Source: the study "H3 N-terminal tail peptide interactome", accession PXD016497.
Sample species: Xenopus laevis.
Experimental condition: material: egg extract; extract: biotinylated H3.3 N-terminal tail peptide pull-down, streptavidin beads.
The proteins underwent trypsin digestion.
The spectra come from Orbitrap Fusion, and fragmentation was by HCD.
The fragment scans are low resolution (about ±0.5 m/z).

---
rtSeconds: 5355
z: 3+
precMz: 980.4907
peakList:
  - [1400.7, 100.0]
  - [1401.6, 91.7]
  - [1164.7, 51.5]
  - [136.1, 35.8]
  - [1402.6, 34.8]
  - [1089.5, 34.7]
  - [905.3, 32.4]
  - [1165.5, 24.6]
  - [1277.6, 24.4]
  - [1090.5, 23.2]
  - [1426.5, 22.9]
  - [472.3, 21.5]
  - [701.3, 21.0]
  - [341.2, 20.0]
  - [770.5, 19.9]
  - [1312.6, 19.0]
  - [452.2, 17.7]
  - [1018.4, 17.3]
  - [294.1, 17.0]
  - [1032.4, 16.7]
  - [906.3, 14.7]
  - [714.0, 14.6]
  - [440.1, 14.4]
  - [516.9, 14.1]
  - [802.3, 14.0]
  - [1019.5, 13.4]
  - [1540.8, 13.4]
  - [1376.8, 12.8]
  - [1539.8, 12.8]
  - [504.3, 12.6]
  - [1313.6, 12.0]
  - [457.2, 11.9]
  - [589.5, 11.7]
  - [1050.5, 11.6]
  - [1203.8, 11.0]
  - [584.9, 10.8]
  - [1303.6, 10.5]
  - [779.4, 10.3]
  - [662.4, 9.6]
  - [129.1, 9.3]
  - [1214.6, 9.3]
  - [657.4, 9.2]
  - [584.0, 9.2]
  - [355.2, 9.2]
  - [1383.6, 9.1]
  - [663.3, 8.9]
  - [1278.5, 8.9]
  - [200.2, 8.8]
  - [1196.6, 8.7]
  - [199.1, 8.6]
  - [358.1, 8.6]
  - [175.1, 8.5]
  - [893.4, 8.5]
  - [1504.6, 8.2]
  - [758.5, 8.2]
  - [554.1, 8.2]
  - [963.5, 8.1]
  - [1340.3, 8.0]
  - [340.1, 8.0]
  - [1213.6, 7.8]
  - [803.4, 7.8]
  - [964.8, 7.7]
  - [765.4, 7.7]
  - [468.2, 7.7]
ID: ADHQPITEASYVNIPTIALCNTDSPLR [possible]; alternatively ADHQPLTEASYVNIPTIALCNTDSPLR [possible]; alternatively ADHQPLTEASYVNLPTIALCNTDSPLR [unlikely]
Neutral mass: 2938.450 Da
Annotation (first sequence):
175.1 y1 +R
472.3 y4 +SPL
294.1 y5^2 +D
802.3 y7 +NT
905.3 y8 +C
1018.4 y9 +L
1089.5 y10 +A
1303.6 y12 +TI
1400.7 y13 +P
701.3 y13^2
452.2 b4
662.4 b6 +PI
963.5 b9 +TEA
1050.5 b10 +S
1213.6 b11 +Y
1312.6 b12 +V
1426.5 b13 +N
714.0 b13^2
1539.8 b14 +I
770.5 b14^2
1032.4 b10-18
1196.6 y22^2 or b11-17
1383.6 b26^2 or y13-17
136.1 imm Y
803.4 y7+i
906.3 y8+i
1019.5 y9+i
1090.5 y10+i
1313.6 b12+i
1401.6 y13+i
1540.8 b14+i